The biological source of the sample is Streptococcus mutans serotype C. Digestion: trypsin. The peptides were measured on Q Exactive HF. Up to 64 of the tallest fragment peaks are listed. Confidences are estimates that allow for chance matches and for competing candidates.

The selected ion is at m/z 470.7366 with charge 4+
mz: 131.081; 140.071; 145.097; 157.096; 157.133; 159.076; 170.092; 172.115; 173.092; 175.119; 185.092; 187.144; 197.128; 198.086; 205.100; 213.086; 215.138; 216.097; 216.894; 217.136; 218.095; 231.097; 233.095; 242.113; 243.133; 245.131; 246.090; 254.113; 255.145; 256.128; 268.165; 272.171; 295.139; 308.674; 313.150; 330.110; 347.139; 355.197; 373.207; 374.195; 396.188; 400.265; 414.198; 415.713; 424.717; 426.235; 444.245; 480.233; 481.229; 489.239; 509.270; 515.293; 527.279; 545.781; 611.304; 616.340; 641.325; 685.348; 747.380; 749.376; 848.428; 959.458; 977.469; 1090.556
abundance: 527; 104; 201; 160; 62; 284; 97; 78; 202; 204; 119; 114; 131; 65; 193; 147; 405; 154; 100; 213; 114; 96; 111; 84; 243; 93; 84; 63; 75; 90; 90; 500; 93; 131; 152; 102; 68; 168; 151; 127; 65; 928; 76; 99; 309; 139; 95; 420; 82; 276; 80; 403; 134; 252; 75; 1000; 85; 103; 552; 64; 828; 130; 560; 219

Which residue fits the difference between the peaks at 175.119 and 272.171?
A residue mass of 97.053, that of proline (P), matches the observed gap of 97.052.

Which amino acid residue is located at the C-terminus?
Arginine, R.

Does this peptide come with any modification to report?
The answer is no.

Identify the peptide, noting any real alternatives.
SAITATNMLETMTDKPR - 99%

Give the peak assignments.
131.081 (a2), 145.097 (internal TA-CO), 159.076 (b2), 173.092 (internal TA), 175.119 (y1), 187.144 (internal IT-CO), 197.128 (internal IT-H2O), 198.086 (internal TN-H2O), 205.100 (internal TM-CO), 213.086 (internal ET-H2O), 215.138 (internal IT), 216.097 (internal TN), 217.136 (internal ML-CO), 218.095 (internal NM-CO), 231.097 (internal ET), 233.095 (internal TM), 243.133 (internal LE), 245.131 (internal ML), 246.090 (internal NM), 255.145 (y2-NH3), 272.171 (y2), 308.674 (y5²⁺), 347.139 (internal TNM), 355.197 (b4-H2O), 373.207 (b4), 374.195 (y6²⁺), 400.265 (y3), 415.713 (y7-H2O²⁺), 424.717 (y7²⁺), 426.235 (b5-H2O), 444.245 (b5), 480.233 (y8-H2O²⁺), 489.239 (y8²⁺), 515.293 (y4), 527.279 (b6-H2O), 545.781 (y9²⁺), 611.304 (y10²⁺), 616.340 (y5), 641.325 (b7-H2O), 747.380 (y6), 848.428 (y7), 959.458 (y8-H2O), 977.469 (y8), 1090.556 (y9)

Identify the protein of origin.
Pyruvate kinase (pyk, A0AAX1K3G1), residues 301 to 317.

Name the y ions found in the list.
y1, y2, y3, y4, y5, y6, y7, y8, y9 and y10.

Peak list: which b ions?
b2, b4 and b5.

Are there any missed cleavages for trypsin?
No, none.